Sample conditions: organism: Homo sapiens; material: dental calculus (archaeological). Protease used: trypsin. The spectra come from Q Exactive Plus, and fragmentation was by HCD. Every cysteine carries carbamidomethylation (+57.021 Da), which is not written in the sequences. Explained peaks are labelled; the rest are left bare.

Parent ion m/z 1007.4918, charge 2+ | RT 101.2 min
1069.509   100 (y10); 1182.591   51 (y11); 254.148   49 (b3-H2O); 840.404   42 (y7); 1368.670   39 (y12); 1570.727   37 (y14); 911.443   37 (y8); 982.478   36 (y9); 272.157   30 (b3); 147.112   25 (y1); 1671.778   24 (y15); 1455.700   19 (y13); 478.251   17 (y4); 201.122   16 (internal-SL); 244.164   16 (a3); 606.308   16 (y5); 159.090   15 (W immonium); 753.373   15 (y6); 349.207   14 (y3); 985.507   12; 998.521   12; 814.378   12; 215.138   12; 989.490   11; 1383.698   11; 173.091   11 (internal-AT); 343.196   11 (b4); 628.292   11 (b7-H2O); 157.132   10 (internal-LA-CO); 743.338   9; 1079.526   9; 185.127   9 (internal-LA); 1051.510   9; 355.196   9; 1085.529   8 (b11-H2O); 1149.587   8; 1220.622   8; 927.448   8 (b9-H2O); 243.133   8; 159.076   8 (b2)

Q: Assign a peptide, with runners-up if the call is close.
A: ASLATDSWLSAASFQETTK
Estimated confidence: 99%

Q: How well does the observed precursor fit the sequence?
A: The calculated m/z is 1007.4918, so the error is 0.0 ppm.